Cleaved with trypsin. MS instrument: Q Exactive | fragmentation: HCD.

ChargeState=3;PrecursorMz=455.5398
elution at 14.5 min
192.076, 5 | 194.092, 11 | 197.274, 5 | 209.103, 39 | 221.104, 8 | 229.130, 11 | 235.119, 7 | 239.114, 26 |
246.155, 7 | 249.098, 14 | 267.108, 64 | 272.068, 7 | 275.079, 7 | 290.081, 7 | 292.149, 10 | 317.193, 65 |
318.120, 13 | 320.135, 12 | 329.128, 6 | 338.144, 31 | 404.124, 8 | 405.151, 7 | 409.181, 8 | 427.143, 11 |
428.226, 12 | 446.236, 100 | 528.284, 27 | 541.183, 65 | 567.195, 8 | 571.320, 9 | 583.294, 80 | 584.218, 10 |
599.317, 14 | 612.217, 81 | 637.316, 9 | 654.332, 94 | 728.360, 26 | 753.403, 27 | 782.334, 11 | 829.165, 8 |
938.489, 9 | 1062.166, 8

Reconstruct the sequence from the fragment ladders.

At charge 3+, a precursor m/z of 455.5398 gives a neutral mass of 1363.598 Da.

The y ladder begins at 19.018 (water plus a proton) and is read from the C-terminus:
y2 246.155: +227.137 = a gap that fits A + R, or L/I + N, or Q + V (order open)
y3 317.193: +71.038 = A
y4 446.236: +129.043 = E
y5 583.294: +137.058 = H
y6 654.332: +71.038 = A
y7 753.403: +99.071 = V
y9 938.489: +185.086 = a gap that fits A + N, or G + Q (order open)
From the final y ion to the full peptide (MH+): 426.12 = unidentified residues

The b series is read from the N-terminus and starts from a proton (1.007):
b2 267.108: +266.101 = a gap that fits E + H (order open)
b3 427.143: +160.035 = C(+57.02)
b4 541.183: +114.040 = N
b5 612.217: +71.034 = A
b7 782.334: +170.117 = a gap that fits A + V, or G + L/I (order open)

Partial sequence: <266.101>C[Carbamidomethyl]NAVAHEA<227.137>.

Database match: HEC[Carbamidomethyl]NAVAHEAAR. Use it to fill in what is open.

HE accounts for the 266.101 gap (calc. 266.102).
AR accounts for the 227.137 gap (calc. 227.138).
Its calculated mass is 1363.605 Da, and the precursor gives 1363.598.

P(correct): 90%
Fragment matches: 209.103 = int(AH), 229.130 = y2-NH3, 239.114 = a2, 246.155 = y2, 249.098 = b2-H2O, 267.108 = b2, 272.068 = int(EC[Carbamidomethyl]-H2O), 275.079 = int(C[Carbamidomethyl]N), 290.081 = int(EC[Carbamidomethyl]), 292.149 = y5++, 317.193 = y3, 320.135 = int(AHE-H2O), 338.144 = int(AHE), 404.124 = int(EC[Carbamidomethyl]N), 409.181 = int(AHEA), 427.143 = b3, 428.226 = y4-H2O, 446.236 = y4, 541.183 = b4, 583.294 = y5, 612.217 = b5, 637.316 = y6-NH3, 654.332 = y6, 753.403 = y7, 782.334 = b7, 938.489 = y9